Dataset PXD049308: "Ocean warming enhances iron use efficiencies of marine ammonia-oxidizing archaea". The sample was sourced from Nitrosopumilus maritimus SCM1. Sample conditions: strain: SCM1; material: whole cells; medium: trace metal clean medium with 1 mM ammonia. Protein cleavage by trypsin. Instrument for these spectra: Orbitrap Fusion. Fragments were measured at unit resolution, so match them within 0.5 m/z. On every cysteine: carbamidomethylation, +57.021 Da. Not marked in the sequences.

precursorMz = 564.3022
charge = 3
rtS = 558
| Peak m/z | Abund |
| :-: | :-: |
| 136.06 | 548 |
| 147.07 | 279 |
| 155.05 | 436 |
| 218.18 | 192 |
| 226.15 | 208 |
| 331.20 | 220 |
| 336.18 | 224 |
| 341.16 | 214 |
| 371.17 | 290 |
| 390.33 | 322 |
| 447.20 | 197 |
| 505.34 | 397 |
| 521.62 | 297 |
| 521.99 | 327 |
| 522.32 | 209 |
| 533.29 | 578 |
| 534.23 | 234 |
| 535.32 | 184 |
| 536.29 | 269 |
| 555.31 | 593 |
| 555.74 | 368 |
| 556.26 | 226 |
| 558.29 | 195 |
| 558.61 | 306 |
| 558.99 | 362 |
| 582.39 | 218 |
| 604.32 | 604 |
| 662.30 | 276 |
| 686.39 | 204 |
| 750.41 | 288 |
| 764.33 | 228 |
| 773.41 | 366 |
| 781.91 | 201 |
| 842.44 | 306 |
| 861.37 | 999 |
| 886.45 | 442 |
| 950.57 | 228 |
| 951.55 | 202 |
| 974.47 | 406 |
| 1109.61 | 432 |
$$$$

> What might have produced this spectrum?
- KPQDIPAVTHVDGTGR, 99%

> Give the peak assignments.
604.32 is y6; 555.31 is y11^2; 1109.61 is y11; 505.34 is y5; 521.99 is y15^3; 390.33 is y4; 558.61 is prec-18^3; 842.44 is y8; 371.17 is y7^2; 750.41 is b7; 662.30 is b6-17; 950.57 is b9; 336.18 is b3-18; 582.39 is b5; 226.15 is b2; 781.91 is y15^2

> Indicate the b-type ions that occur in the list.
b2, b5, b7 and b9.

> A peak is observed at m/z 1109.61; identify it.
The peak at m/z 1109.61 comes from y11, that is, the last 11 residues (PAVTHVDGTGR), charge 1+.

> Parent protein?
Carbamoyltransferase (Nmar_0127, A9A1Q6), residues 484 to 499.

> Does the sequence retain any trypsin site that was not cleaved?
No.